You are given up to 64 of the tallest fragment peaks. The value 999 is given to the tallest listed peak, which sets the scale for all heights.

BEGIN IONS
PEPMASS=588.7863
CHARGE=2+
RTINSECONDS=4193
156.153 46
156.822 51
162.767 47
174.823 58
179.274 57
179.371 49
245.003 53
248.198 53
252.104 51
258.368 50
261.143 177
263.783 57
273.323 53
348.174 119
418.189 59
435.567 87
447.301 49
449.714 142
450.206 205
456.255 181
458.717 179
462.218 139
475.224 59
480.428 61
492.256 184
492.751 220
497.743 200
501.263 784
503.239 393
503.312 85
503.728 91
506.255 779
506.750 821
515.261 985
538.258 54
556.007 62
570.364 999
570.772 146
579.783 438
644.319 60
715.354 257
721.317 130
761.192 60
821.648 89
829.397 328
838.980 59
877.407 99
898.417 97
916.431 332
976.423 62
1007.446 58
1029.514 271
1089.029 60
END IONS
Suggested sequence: GLERMGANSLE 0.99
Formula: C47H81N15O18S
Monoisotopic mass: 1175.5605 Da
Explained intensity: 57%
Backbone bonds with an ion: 8 of 10
Protein: Heterogeneous nuclear ribonucleoprotein M (HNRNPM, P52272)
Protein's organism: Homo sapiens
Neutral mass: 1175.558 Da
Residues whose order the peaks leave open: G1-L2, M5-G6
Matched peaks:
b10(2+) 515.26
b10-17(2+) 506.75
b10-18(2+) 506.26
precursor-18(2+) 579.78
b9 916.43
b8 829.40
b10 1029.51
b7 715.35
b9-17(2+) 450.21
b4 456.26
b9(2+) 458.72
y2 261.14
b9-18(2+) 449.71
y4 462.22
y7 721.32
y3 348.17
y8 877.41
b9-18 898.42
y9(2+) 503.73
b6 644.32

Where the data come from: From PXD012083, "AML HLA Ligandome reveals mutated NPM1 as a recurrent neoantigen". This one is from Homo sapiens. These peptides were analyzed without prior protease digestion. Precursors were fragmented using CID.